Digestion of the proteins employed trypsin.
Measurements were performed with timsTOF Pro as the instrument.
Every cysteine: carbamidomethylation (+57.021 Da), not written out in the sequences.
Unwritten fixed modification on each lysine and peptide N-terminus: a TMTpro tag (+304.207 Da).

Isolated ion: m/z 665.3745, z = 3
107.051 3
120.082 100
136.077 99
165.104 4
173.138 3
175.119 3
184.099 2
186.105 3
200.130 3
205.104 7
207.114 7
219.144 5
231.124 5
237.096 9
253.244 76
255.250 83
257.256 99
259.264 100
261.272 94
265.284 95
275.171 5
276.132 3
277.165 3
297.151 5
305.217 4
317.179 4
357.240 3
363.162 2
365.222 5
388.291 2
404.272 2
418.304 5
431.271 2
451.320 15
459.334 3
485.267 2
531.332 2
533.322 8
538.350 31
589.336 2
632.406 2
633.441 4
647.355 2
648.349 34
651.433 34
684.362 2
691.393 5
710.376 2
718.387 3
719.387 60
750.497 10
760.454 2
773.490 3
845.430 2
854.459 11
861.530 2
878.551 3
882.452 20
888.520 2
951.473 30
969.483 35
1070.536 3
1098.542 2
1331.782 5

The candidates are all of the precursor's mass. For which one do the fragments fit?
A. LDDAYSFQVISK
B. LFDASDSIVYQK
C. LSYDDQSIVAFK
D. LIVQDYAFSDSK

A; LDDAYSFQVISK. Matched fragment ions of the b and y series: 11 for A, 2 for B, 2 for C and 3 for D.

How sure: secure
Explained peaks: {"120.082": "imm. F", "136.077": "imm. Y", "276.132": "internal-FQ", "363.162": "internal-SFQ", "418.304": "b1", "431.271": "y5-NH3++", "451.320": "y1", "533.322": "b2", "538.350": "y2", "648.349": "b3", "651.433": "y3", "691.393": "a4", "719.387": "b4", "750.497": "y4", "854.459": "a5", "861.530": "y5-NH3", "878.551": "y5", "882.452": "b5", "951.473": "b6-H2O", "969.483": "b6", "1098.542": "b7-H2O"}